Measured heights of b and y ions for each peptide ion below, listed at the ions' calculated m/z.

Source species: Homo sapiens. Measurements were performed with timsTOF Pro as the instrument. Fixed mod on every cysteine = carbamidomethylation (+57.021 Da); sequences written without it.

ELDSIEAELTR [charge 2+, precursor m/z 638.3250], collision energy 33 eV
peak_mz: 1033.516, ab: 36, id: y9
peak_mz: 918.489, ab: 58, id: y8
peak_mz: 831.457, ab: 27, id: y7
peak_mz: 718.373, ab: 100, id: y6
peak_mz: 687.320, ab: 38, id: b6
peak_mz: 589.330, ab: 31, id: y5
peak_mz: 518.293, ab: 53, id: y4
peak_mz: 445.193, ab: 49, id: b4
peak_mz: 389.251, ab: 57, id: y3
peak_mz: 358.161, ab: 50, id: b3

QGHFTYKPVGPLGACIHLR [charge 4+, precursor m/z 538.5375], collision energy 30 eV
peak_mz: 1289.715, ab: 8, id: y12
peak_mz: 1192.662, ab: 19, id: y11
peak_mz: 1093.594, ab: 21, id: y10
peak_mz: 1036.572, ab: 3, id: y9
peak_mz: 939.519, ab: 12, id: y8
peak_mz: 932.470, ab: 12, id: b17(2+)
peak_mz: 826.435, ab: 100, id: y7
peak_mz: 769.414, ab: 57, id: y6
peak_mz: 734.326, ab: 18, id: b6
peak_mz: 727.383, ab: 13, id: b14(2+)
peak_mz: 709.408, ab: 15, id: y13(2+)
peak_mz: 698.377, ab: 36, id: y5
peak_mz: 663.354, ab: 18, id: b12(2+)
peak_mz: 645.361, ab: 10, id: y12(2+)
peak_mz: 596.835, ab: 16, id: y11(2+)
peak_mz: 571.262, ab: 21, id: b5
peak_mz: 558.285, ab: 22, id: b10(2+)
peak_mz: 547.300, ab: 49, id: y10(2+)
peak_mz: 538.346, ab: 46, id: y4
peak_mz: 529.775, ab: 17, id: b9(2+)
peak_mz: 518.790, ab: 42, id: y9(2+)
peak_mz: 480.240, ab: 32, id: b8(2+)
peak_mz: 470.263, ab: 22, id: y8(2+)
peak_mz: 470.215, ab: 19, id: b4
peak_mz: 425.262, ab: 30, id: y3
peak_mz: 413.721, ab: 33, id: y7(2+)
peak_mz: 385.211, ab: 28, id: y6(2+)
peak_mz: 349.692, ab: 26, id: y5(2+)
peak_mz: 323.146, ab: 18, id: b3
peak_mz: 288.203, ab: 16, id: y2

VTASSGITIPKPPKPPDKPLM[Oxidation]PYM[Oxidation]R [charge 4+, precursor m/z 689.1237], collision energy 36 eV
peak_mz: 1504.765, ab: 30, id: y12
peak_mz: 1376.670, ab: 37, id: y11
peak_mz: 1152.662, ab: 25, id: b12
peak_mz: 1126.121, ab: 29, id: y19(2+)
peak_mz: 1069.579, ab: 19, id: y18(2+)
peak_mz: 1067.538, ab: 24, id: y8
peak_mz: 1019.055, ab: 55, id: y17(2+)
peak_mz: 962.513, ab: 55, id: y16(2+)
peak_mz: 939.443, ab: 33, id: y7
peak_mz: 913.986, ab: 66, id: y15(2+)
peak_mz: 849.939, ab: 62, id: y14(2+)
peak_mz: 842.390, ab: 52, id: y6
peak_mz: 830.462, ab: 100, id: b9
peak_mz: 801.413, ab: 35, id: y13(2+)
peak_mz: 786.461, ab: 57, id: b16(2+)
peak_mz: 752.886, ab: 60, id: y12(2+)
peak_mz: 729.306, ab: 65, id: y5
peak_mz: 689.409, ab: 9, id: b14(2+)
peak_mz: 688.839, ab: 95, id: y11(2+)
peak_mz: 625.361, ab: 60, id: b13(2+)
peak_mz: 616.330, ab: 9, id: b7
peak_mz: 582.270, ab: 59, id: y4
peak_mz: 534.272, ab: 75, id: y8(2+)
peak_mz: 485.218, ab: 65, id: y3
peak_mz: 470.225, ab: 50, id: y7(2+)
peak_mz: 446.225, ab: 72, id: b5
peak_mz: 359.193, ab: 43, id: b4
peak_mz: 272.160, ab: 49, id: b3
peak_mz: 243.112, ab: 63, id: y3(2+)

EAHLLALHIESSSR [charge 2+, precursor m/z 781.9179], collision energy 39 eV
peak_mz: 1225.690, ab: 22, id: y11
peak_mz: 1112.606, ab: 57, id: y10
peak_mz: 999.522, ab: 28, id: y9
peak_mz: 998.578, ab: 19, id: b9
peak_mz: 928.485, ab: 9, id: y8
peak_mz: 815.401, ab: 49, id: y7
peak_mz: 748.435, ab: 9, id: b7
peak_mz: 678.342, ab: 45, id: y6
peak_mz: 635.351, ab: 40, id: b6
peak_mz: 565.258, ab: 48, id: y5
peak_mz: 564.314, ab: 53, id: b5
peak_mz: 451.230, ab: 100, id: b4
peak_mz: 338.146, ab: 40, id: b3

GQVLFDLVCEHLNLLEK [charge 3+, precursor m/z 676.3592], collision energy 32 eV
peak_mz: 1629.830, ab: 11, id: y13
peak_mz: 1254.651, ab: 42, id: y10
peak_mz: 1155.583, ab: 22, id: y9
peak_mz: 995.552, ab: 40, id: y8
peak_mz: 921.495, ab: 50, id: y15(2+)
peak_mz: 872.488, ab: 65, id: b8
peak_mz: 871.961, ab: 27, id: y14(2+)
peak_mz: 866.509, ab: 28, id: y7
peak_mz: 815.419, ab: 62, id: y13(2+)
peak_mz: 741.885, ab: 60, id: y12(2+)
peak_mz: 729.451, ab: 60, id: y6
peak_mz: 684.371, ab: 59, id: y11(2+)
peak_mz: 660.335, ab: 54, id: b6
peak_mz: 627.829, ab: 35, id: y10(2+)
peak_mz: 616.366, ab: 22, id: y5
peak_mz: 578.295, ab: 71, id: y9(2+)
peak_mz: 502.324, ab: 32, id: y4
peak_mz: 398.240, ab: 61, id: b4
peak_mz: 389.239, ab: 37, id: y3
peak_mz: 285.156, ab: 100, id: b3
peak_mz: 276.155, ab: 59, id: y2

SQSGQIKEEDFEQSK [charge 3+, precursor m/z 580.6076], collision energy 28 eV
peak_mz: 1378.612, ab: 24, id: b12
peak_mz: 1139.521, ab: 59, id: y9
peak_mz: 1011.427, ab: 9, id: y8
peak_mz: 882.384, ab: 10, id: y7
peak_mz: 858.432, ab: 10, id: b8
peak_mz: 762.862, ab: 80, id: y13(2+)
peak_mz: 753.839, ab: 63, id: b13(2+)
peak_mz: 753.341, ab: 100, id: y6
peak_mz: 719.346, ab: 43, id: y12(2+)
peak_mz: 690.836, ab: 23, id: y11(2+)
peak_mz: 638.314, ab: 46, id: y5
peak_mz: 626.806, ab: 63, id: y10(2+)
peak_mz: 570.264, ab: 100, id: y9(2+)
peak_mz: 491.246, ab: 29, id: y4
peak_mz: 488.210, ab: 37, id: b5
peak_mz: 362.203, ab: 53, id: y3
peak_mz: 319.661, ab: 74, id: y5(2+)
peak_mz: 234.145, ab: 29, id: y2
peak_mz: 216.098, ab: 95, id: b2